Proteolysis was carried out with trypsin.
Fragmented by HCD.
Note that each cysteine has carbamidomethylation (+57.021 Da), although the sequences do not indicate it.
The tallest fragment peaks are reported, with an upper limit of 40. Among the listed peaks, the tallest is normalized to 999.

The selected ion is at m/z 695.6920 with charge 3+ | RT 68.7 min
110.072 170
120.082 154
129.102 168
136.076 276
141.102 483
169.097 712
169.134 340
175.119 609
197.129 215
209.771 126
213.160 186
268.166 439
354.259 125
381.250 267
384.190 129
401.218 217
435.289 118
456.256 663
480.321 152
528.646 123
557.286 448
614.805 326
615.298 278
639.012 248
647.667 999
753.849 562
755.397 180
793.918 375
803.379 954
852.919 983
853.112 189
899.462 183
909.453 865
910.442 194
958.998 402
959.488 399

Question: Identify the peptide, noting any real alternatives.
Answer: APVLVVYDDSDRPSGIPER
Est. probability: 99%

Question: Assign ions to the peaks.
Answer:
| m/z | ion |
|---|---|
| 136.076 | Imm-Y |
| 141.102 | a2 |
| 169.097 | b2 |
| 169.134 | int(PV-CO) |
| 175.119 | y1 |
| 197.129 | int(PV) |
| 213.160 | int(VL) |
| 268.166 | b3 |
| 381.250 | b4 |
| 384.190 | y3-NH3 |
| 401.218 | y3 |
| 456.256 | y8(2+) |
| 480.321 | b5 |
| 557.286 | y10(2+) |
| 614.805 | y11(2+) |
| 753.849 | y13(2+) |
| 755.397 | y7 |
| 803.379 | y14(2+) |
| 852.919 | y15(2+) |
| 909.453 | y16(2+) |
| 958.998 | y17(2+) |